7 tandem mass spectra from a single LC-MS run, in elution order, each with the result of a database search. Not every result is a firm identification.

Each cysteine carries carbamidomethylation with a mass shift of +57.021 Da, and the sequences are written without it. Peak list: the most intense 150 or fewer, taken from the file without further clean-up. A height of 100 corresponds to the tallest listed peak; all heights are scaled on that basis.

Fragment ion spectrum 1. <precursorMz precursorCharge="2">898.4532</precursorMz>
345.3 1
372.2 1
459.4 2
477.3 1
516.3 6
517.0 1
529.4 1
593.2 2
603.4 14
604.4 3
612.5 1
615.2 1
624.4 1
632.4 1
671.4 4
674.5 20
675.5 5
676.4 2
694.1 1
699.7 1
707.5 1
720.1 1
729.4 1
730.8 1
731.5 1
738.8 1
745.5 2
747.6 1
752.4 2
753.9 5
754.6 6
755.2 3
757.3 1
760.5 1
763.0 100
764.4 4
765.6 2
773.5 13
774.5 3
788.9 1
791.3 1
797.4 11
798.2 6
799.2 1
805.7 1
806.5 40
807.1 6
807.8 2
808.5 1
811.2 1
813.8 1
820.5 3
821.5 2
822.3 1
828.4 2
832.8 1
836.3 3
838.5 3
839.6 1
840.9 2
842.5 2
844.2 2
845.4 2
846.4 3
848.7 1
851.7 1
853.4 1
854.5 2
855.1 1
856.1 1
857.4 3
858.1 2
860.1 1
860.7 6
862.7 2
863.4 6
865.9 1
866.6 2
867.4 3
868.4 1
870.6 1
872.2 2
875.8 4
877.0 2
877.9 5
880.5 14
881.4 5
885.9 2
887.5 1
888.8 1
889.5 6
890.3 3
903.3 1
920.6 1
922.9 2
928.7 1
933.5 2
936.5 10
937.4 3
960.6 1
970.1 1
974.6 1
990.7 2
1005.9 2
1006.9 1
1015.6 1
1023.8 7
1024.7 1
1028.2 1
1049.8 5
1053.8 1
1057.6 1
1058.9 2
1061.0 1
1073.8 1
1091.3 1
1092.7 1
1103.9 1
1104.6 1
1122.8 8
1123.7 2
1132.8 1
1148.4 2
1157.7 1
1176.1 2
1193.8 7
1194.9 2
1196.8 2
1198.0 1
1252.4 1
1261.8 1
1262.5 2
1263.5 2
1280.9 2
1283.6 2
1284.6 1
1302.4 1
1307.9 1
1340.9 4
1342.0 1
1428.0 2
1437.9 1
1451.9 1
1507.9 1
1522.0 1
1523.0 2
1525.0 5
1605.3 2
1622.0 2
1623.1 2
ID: ALSPSGSM[Oxidation]LYVASGNAVR, probability 0.99
Theoretical neutral mass: 1794.8934 Da | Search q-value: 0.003 | Neutral mass: 1794.892 Da
Identified fragments:
m/z 603.4: y6
m/z 674.5: y7
m/z 773.5: y8
m/z 936.5: y9
m/z 1049.8: y10
m/z 1340.9: y13
m/z 1525.0: y15
m/z 763.0: y15++
m/z 806.5: y16++
m/z 860.7: b9
m/z 1023.8: b10
m/z 1122.8: b11
m/z 1193.8: b12
m/z 1280.9: b13
m/z 1622.0: b17
m/z 797.4: y16-H2O++
m/z 842.5: b9-H2O
m/z 604.4: y6 iso1
m/z 675.5: y7 iso1
m/z 774.5: y8 iso1
m/z 937.4: y9 iso1
m/z 1024.7: b10 iso1
m/z 1123.7: b11 iso1
m/z 1194.9: b12 iso1
m/z 1342.0: y13 iso1
m/z 1623.1: b17 iso1

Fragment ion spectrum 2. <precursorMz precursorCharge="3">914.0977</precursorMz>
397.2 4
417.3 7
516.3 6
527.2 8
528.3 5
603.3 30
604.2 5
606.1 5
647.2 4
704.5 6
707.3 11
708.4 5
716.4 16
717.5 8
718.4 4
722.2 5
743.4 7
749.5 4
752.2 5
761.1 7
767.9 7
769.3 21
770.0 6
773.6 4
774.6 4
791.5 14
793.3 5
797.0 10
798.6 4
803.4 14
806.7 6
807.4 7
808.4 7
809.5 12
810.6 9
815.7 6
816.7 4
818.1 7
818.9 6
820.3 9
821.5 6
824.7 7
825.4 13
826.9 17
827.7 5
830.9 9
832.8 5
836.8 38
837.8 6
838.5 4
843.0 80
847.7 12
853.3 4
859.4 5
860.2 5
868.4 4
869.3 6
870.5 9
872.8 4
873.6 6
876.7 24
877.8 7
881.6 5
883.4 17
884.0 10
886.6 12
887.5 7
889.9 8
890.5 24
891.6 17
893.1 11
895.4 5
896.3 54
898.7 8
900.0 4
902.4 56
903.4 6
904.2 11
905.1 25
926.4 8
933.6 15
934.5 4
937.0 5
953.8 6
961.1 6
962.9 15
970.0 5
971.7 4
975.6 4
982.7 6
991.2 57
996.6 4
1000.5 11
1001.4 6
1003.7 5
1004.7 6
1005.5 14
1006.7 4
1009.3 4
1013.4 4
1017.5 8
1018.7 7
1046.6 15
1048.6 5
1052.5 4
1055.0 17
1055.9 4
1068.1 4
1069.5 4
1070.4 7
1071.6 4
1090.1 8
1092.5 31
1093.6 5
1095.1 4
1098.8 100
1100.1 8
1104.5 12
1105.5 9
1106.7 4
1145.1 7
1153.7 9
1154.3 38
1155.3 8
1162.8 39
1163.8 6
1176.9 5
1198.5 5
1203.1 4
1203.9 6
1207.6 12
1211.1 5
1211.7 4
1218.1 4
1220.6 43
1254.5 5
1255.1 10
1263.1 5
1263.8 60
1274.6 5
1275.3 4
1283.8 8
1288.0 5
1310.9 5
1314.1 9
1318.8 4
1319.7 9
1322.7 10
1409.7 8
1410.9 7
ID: LTSN[Deamidated]QSQGSALDKSDDSDSSLSEVLR, probability 0.75; or LTSNQ[Deamidated]SQGSALDKSDDSDSSLSEVLR, probability 0.20
Neutral mass: 2739.271 Da
Identified fragments (first sequence):
m/z 516.3: y4
m/z 603.3: y5
m/z 716.4: y6
m/z 803.4: y7
m/z 890.5: y8
m/z 1005.5: y9
m/z 1092.5: y10
m/z 1207.6: y11
m/z 1322.7: y12
m/z 1409.7: y13
m/z 769.3: y14++
m/z 826.9: y15++
m/z 883.4: y16++
m/z 962.9: y18++
m/z 991.2: y19++
m/z 1055.0: y20++
m/z 1098.8: y21++
m/z 1162.8: y22++
m/z 1220.6: y23++
m/z 1263.8: y24++
m/z 843.0: y24+++
m/z 1314.1: y25++
m/z 417.3: b4
m/z 1283.8: b25++
m/z 527.2: b5-H2O
m/z 1104.5: b22-NH3++ or b22-H2O++
m/z 604.2: y5 iso1
m/z 717.5: y6 iso1
m/z 891.6: y8 iso1
m/z 1006.7: y9 iso1
m/z 1093.6: y10 iso1

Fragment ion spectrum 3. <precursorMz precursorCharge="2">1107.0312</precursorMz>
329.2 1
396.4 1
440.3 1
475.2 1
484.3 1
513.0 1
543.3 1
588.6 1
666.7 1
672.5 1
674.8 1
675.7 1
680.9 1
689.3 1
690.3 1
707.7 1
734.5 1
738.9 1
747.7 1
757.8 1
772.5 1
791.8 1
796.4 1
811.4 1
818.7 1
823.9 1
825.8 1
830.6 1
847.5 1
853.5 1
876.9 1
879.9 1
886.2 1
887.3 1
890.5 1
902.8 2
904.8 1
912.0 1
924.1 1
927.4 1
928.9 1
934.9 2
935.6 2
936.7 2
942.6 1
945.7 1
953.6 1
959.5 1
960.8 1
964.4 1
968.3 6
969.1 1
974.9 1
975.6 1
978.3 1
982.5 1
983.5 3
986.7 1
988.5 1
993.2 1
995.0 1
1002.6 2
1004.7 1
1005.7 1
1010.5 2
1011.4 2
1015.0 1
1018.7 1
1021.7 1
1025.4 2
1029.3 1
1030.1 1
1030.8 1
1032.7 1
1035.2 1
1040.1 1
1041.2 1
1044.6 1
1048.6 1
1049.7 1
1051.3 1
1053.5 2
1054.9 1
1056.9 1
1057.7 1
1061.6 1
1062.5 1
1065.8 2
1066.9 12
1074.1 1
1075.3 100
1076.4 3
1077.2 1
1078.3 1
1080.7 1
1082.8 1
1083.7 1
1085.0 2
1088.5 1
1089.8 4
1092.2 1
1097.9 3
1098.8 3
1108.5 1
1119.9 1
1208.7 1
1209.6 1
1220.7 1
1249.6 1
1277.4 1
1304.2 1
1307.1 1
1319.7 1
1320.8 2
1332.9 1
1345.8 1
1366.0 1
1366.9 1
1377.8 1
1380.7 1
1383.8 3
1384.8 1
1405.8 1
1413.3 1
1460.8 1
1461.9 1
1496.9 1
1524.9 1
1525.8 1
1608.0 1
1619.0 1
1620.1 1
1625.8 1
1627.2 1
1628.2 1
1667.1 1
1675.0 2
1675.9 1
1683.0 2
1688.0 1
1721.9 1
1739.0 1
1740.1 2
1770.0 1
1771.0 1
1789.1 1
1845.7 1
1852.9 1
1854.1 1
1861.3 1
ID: IACVSPSDRDFM[Oxidation]ETLNTLK, probability 0.70; or something else, probability 0.30
Neutral mass: 2212.048 Da
Identified fragments:
m/z 1383.8: y11
m/z 1384.8: y11 iso1

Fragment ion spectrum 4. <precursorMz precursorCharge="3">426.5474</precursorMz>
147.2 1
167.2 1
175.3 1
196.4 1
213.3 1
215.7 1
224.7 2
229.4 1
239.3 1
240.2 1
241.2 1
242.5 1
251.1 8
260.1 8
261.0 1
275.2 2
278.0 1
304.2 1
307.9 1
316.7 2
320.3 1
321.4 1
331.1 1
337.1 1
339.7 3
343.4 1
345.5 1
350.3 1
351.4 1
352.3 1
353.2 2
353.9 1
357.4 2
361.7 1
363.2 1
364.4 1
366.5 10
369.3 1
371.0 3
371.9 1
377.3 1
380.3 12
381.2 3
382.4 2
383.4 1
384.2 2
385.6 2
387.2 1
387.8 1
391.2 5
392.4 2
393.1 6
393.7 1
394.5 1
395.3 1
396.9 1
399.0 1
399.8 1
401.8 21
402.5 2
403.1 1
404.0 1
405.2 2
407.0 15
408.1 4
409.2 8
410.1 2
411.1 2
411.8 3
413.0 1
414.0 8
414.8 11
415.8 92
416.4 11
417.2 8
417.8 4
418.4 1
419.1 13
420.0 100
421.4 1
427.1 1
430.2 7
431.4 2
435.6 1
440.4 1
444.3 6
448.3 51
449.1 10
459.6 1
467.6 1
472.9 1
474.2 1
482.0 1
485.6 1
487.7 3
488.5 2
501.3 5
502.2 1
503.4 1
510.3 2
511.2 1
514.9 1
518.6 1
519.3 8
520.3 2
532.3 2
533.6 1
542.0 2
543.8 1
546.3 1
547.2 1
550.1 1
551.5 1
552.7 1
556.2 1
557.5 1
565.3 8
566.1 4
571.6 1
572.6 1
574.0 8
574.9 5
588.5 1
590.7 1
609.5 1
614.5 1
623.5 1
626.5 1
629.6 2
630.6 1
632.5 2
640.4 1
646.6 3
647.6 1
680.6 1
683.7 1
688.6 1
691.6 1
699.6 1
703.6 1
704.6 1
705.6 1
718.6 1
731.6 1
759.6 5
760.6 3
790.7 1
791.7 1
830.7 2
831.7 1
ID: FHFVDLAGSER, probability 0.80; or something else, probability 0.20
Neutral mass: 1276.620 Da
Identified fragments:
m/z 391.2: y3
m/z 448.3: y4
m/z 519.3: y5
m/z 260.1: y5++
m/z 316.7: y6++
m/z 759.6: b6
m/z 380.3: b6++
m/z 415.8: b7++
m/z 444.3: b8++
m/z 487.7: b9++
m/z 430.2: y4-H2O
m/z 414.8: y8-H2O++
m/z 407.0: b7-H2O++
m/z 431.4: y4-H2O iso1
m/z 449.1: y4 iso1
m/z 520.3: y5 iso1
m/z 760.6: b6 iso1

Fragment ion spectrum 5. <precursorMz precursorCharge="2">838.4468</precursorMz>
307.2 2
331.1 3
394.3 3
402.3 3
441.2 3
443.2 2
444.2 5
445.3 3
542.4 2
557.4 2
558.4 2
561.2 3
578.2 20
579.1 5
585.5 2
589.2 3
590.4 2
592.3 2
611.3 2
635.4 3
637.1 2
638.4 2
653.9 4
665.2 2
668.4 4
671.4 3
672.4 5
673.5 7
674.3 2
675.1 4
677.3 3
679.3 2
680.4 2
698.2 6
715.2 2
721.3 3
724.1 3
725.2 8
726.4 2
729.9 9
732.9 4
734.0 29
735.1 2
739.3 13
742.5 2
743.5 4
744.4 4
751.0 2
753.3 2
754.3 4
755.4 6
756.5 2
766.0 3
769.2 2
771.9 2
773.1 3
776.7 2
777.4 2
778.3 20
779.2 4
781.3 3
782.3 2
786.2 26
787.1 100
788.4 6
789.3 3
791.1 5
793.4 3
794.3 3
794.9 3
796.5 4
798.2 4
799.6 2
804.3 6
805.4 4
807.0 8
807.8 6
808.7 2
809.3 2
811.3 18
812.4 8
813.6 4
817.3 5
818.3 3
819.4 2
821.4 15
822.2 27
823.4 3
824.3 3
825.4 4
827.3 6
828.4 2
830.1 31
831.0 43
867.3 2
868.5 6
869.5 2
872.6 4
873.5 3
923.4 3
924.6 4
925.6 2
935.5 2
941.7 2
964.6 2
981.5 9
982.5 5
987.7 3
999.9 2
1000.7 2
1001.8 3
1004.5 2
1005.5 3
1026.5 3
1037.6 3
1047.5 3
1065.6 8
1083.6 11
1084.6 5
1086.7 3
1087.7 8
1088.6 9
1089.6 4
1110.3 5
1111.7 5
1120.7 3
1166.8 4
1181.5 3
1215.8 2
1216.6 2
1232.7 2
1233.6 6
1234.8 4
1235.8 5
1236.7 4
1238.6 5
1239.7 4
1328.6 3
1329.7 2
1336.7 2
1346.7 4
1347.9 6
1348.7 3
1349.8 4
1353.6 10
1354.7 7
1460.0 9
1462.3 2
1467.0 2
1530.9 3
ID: VTQLM[Oxidation]SQEAN[Deamidated]LLLAK, probability 0.85; or something else, probability 0.15
Theoretical neutral mass: 1674.8862 Da | Neutral mass: 1674.879 Da
Identified fragments:
m/z 444.2: y4
m/z 672.4: y6
m/z 743.5: y7
m/z 872.6: y8
m/z 1087.7: y10
m/z 589.2: b5
m/z 804.3: b7
m/z 1232.7: b11
m/z 786.2: b7-H2O
m/z 1328.6: b12-NH3
m/z 561.2: a5
m/z 805.4: b7 iso1

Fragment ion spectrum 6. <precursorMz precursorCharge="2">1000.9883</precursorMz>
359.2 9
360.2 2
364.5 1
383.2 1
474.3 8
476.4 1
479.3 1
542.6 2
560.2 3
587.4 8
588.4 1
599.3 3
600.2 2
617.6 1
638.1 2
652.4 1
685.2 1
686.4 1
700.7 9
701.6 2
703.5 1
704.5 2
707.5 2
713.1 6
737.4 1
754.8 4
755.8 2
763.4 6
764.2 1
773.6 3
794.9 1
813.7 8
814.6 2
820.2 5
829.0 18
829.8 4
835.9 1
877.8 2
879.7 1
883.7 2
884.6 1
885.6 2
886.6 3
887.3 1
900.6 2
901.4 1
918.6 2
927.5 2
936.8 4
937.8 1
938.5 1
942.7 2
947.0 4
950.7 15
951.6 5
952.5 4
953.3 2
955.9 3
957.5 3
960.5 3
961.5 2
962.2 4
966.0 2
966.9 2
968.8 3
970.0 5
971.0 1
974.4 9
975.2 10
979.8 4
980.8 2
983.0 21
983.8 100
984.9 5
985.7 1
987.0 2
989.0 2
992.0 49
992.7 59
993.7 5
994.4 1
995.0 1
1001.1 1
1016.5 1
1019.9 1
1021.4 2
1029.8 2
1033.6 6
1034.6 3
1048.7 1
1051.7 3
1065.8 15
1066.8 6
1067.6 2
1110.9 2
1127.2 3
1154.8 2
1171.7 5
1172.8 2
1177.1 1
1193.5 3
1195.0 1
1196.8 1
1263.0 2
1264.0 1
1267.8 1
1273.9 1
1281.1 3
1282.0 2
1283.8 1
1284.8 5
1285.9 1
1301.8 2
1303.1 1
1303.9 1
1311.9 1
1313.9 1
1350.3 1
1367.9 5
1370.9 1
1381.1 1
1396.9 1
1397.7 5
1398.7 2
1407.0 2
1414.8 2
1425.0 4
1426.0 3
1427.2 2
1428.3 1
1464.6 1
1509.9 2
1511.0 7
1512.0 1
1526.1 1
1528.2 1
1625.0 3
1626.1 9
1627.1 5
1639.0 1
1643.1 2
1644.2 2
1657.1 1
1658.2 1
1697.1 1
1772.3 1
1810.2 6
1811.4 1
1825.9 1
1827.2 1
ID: QTDMTGSSQN[Deamidated]HLLLDALR, probability 0.95
Theoretical neutral mass: 1999.9633 Da | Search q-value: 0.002 | Neutral mass: 1999.962 Da
Identified fragments:
m/z 359.2: y3
m/z 474.3: y4
m/z 587.4: y5
m/z 700.7: y6
m/z 813.7: y7
m/z 950.7: y8
m/z 1065.8: y9
m/z 1367.9: y12
m/z 713.1: y13++
m/z 763.4: y14++
m/z 829.0: y15++
m/z 886.6: y16++
m/z 1301.8: b12
m/z 560.2: b5-NH3
m/z 1033.6: b10-H2O
m/z 1397.7: b13-NH3
m/z 1509.9: b14-H2O
m/z 992.0: precursor-H2O++
m/z 360.2: y3 iso1
m/z 588.4: y5 iso1
m/z 701.6: y6 iso1
m/z 814.6: y7 iso1
m/z 951.6: y8 iso1
m/z 1066.8: y9 iso1
m/z 1398.7: b13-NH3 iso1

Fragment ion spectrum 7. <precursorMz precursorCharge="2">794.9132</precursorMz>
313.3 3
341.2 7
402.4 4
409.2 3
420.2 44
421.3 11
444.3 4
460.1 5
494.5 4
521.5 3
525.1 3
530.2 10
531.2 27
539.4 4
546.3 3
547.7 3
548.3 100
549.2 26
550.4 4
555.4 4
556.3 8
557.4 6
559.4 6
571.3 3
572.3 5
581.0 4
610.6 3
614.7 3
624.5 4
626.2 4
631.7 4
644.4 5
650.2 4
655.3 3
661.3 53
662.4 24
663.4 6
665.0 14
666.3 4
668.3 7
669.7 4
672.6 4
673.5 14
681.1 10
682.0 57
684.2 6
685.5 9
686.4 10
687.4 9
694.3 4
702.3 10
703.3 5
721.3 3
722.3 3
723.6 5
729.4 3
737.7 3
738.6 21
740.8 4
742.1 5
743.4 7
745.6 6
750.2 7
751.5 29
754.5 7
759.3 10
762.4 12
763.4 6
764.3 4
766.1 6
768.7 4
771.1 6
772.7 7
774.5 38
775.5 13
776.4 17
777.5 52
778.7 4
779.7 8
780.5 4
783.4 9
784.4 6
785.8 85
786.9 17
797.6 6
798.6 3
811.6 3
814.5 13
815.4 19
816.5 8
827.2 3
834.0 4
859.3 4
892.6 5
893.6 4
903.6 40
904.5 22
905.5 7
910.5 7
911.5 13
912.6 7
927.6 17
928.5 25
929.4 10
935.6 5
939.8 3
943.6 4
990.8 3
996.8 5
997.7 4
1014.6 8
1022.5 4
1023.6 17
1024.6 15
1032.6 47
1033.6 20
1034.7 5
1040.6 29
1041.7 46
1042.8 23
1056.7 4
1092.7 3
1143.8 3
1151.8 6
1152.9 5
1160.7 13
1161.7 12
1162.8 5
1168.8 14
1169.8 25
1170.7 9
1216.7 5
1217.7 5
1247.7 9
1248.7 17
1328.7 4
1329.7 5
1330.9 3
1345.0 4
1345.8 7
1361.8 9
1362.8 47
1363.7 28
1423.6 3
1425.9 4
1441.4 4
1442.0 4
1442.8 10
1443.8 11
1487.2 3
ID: LINSQ[Deamidated]EELIQCLK, probability 0.55; or LIN[Deamidated]SQEELIQCLK, probability 0.35
Neutral mass: 1587.812 Da
Identified fragments (first sequence):
m/z 420.2: y3
m/z 548.3: y4
m/z 661.3: y5
m/z 774.5: y6
m/z 903.6: y7
m/z 1032.6: y8
m/z 1248.7: y10
m/z 1362.8: y11
m/z 682.0: y11++
m/z 738.6: y12++
m/z 341.2: b3
m/z 686.4: b6
m/z 815.4: b7
m/z 928.5: b8
m/z 1041.7: b9
m/z 1169.8: b10
m/z 1329.7: b11
m/z 1442.8: b12
m/z 530.2: y4-H2O
m/z 531.2: y4-NH3
m/z 644.4: y5-NH3
m/z 1014.6: y8-H2O
m/z 539.4: b5-H2O
m/z 668.3: b6-H2O
m/z 910.5: b8-H2O
m/z 911.5: b8-NH3
m/z 1023.6: b9-H2O
m/z 313.3: a3
m/z 785.8: precursor-H2O++
m/z 421.3: y3 iso1
m/z 549.2: y4 iso1
m/z 662.4: y5 iso1
m/z 775.5: y6 iso1
m/z 816.5: b7 iso1
m/z 904.5: y7 iso1
m/z 912.6: b8-NH3 iso1
m/z 929.4: b8 iso1
m/z 1033.6: y8 iso1
m/z 1042.8: b9 iso1
m/z 1170.7: b10 iso1
m/z 1330.9: b11 iso1
m/z 1363.7: y11 iso1
m/z 1443.8: b12 iso1

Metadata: The sample was taken from Mus musculus. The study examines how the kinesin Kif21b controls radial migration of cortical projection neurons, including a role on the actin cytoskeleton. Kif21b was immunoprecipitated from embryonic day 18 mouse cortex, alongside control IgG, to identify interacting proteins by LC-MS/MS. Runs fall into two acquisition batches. The sample: material: brain cortex; time: embryonic day 18. Proteolysis was carried out with trypsin. Spectra from Orbitrap Exploris 480, fragmentation method CID. Fragment m/z values are accurate only to about 0.5.